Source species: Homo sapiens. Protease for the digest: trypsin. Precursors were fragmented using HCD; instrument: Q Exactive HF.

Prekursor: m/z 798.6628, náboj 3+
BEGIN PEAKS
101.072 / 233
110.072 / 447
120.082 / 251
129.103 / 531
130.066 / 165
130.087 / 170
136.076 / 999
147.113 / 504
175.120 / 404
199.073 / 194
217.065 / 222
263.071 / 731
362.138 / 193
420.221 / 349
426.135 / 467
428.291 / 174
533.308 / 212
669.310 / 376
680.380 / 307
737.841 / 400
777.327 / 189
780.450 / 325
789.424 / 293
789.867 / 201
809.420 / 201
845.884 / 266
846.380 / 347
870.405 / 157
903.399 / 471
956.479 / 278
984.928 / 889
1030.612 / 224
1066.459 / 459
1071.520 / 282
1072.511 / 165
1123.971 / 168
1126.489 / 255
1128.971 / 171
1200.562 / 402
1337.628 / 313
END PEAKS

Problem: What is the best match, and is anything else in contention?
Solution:
#1 M(ox)DYYDSEHHEDFEFISGTR (confidence 0.99)

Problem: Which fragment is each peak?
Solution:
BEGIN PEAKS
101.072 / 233 [?]
110.072 / 447 [imm H]
120.082 / 251 [imm F]
129.103 / 531 [?]
130.066 / 165 [?]
130.087 / 170 [?]
136.076 / 999 [imm Y]
147.113 / 504 [?]
175.120 / 404 [y1]
199.073 / 194 [b2-CH4SO]
217.065 / 222 [?]
263.071 / 731 [b2]
362.138 / 193 [b3-CH4SO]
420.221 / 349 [y4]
426.135 / 467 [b3]
428.291 / 174 [?]
533.308 / 212 [y5]
669.310 / 376 [y11 2+]
680.380 / 307 [y6]
737.841 / 400 [y12 2+]
777.327 / 189 [p-CH4SO 3+]
780.450 / 325 [?]
789.424 / 293 [?]
789.867 / 201 [?]
809.420 / 201 [y7]
845.884 / 266 [y14 2+]
846.380 / 347 [y14 2+ M+1]
870.405 / 157 [?]
903.399 / 471 [y15 2+]
956.479 / 278 [y8]
984.928 / 889 [y16 2+]
1030.612 / 224 [?]
1066.459 / 459 [y17 2+]
1071.520 / 282 [y9]
1072.511 / 165 [?]
1123.971 / 168 [y18 2+]
1126.489 / 255 [?]
1128.971 / 171 [?]
1200.562 / 402 [y10]
1337.628 / 313 [y11]
END PEAKS

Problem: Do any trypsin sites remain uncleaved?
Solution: Missed cleavages: none.

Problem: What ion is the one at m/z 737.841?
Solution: m/z 737.841 corresponds to y12 2+, i.e. the last 12 residues (HHEDFEFISGTR), charge 2+.

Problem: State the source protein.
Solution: Bifunctional 3'-phosphoadenosine 5'-phosphosulfate synthase 1 (PAPSS1, O43252), residues 572 to 590.